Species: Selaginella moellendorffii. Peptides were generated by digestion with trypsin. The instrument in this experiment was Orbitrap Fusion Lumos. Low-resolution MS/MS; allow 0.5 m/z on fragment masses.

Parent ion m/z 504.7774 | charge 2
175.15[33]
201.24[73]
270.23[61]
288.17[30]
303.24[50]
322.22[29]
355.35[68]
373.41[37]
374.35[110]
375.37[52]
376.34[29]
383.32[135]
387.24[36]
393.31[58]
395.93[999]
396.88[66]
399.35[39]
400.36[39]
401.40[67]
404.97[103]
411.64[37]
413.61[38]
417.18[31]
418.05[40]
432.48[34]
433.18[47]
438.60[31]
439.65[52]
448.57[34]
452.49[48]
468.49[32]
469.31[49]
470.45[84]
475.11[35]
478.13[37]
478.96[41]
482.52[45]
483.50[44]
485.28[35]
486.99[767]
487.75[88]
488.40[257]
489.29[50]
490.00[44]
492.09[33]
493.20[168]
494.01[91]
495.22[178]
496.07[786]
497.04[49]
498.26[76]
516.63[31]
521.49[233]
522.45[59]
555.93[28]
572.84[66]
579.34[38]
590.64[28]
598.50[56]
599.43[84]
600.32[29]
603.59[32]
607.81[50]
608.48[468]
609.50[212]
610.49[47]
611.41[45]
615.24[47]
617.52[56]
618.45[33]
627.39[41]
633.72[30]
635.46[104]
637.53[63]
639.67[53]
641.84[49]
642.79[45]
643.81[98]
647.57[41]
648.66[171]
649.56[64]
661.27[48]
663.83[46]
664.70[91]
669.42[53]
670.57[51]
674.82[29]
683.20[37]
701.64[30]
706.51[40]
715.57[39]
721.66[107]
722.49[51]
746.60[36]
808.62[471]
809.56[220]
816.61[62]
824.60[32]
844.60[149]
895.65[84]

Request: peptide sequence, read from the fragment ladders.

A neutral mass of 1007.540 Da follows from the precursor at m/z 504.7774 with charge 2+.

y ladder, starting at 19.018 for water plus a proton, read from the C-terminus:
y2 303.24: +284.22 = a gap that could be F + H, or H + M(+15.99), or K/Q + R
y3 374.35: +71.11 = A
y4 521.49: +147.14 = F
y5 608.48: +86.99 = S
y6 721.66: +113.18 = L/I
y7 808.62: +86.96 = S
y8 895.65: +87.03 = S
Last y -> MH+ (whole peptide): 112.90 = L/I

b ions, from the N-terminus, starting at a proton (1.007):
b2 201.24: +200.23 = a gap that could be A + E, or C + P, or L/I + S, or T + V
b4 401.40: +200.16 = a gap that could be A + E, or C + P, or L/I + S, or T + V
b5 488.40: +87.00 = S
b6 635.46: +147.06 = F
b7 706.51: +71.05 = A
How far from the last b ion to MH+ minus water? 284.03 = a gap that could be F + H, or H + M(+15.99), or K/Q + R

Combined: LSSLSFA[284.22]. These steps give only the mass of each gap. L = Leu or Ile.

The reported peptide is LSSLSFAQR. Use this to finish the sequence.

QR weighs 284.160, for the gap of 284.22.
Its calculated mass is 1007.540 Da, and the precursor gives 1007.540.

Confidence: secure, 99%
Annotated peaks: b2 (201.24), b3-18 (270.23), y2 (303.24), y3 (374.35), b4-18 (383.32), y7-18^2 (395.93), b4 (401.40), y7^2 (404.97), b5-18 (470.45), b5 (488.40), b5 iso1 (489.29), precursor-18^2 (496.07), y4 (521.49), y4 iso1 (522.45), y5 (608.48), y5 iso1 (609.50), b6-18 (617.52), b6 (635.46), b7 (706.51), y6 (721.66), y6 iso1 (722.49), y7 (808.62), y7 iso1 (809.56), b8-18 (816.61), y8 (895.65)